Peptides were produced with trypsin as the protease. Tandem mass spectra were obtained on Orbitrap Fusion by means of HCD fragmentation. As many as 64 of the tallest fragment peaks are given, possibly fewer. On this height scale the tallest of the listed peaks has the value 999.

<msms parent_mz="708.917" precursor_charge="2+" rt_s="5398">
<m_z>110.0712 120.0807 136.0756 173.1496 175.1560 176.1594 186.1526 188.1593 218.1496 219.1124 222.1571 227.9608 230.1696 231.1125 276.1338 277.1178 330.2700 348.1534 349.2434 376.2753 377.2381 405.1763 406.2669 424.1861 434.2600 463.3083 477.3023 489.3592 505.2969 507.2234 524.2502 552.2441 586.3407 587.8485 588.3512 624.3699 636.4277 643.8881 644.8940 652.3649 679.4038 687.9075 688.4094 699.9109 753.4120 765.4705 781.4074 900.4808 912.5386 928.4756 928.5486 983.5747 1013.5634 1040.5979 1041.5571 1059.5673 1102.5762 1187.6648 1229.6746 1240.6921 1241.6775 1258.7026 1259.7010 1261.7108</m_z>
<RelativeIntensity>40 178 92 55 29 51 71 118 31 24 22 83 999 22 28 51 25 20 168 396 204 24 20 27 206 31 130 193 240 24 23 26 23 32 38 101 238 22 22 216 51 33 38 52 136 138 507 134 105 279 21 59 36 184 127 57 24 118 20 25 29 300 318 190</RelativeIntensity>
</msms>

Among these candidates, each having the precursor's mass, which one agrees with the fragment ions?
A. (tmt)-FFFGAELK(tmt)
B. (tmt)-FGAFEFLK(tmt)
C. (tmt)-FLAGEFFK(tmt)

Selected: B, (tmt)-FGAFEFLK(tmt). b and y ions that find a matching peak: 6 for A, 14 for B and 4 for C.

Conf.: secure
What each peak is: 120.08 imm(F), 219.11 int AF, 230.17 intact tag, 276.13 int GAF, 277.12 int FE, 348.15 int AFE, 349.24 a1, 376.28 y1, 377.24 b1, 405.18 int GAFE, 406.27 a2, 424.19 int FEF, 434.26 b2, 477.30 a3, 489.36 y2, 505.30 b3, 624.37 a4, 636.43 y3, 652.36 b4, 699.91 precursor-H2O++, 753.41 a5, 765.47 y4, 781.41 b5, 900.48 a6, 912.54 y5, 928.48 b6, 983.57 y6, 1013.56 a7, 1040.60 y7, 1041.56 b7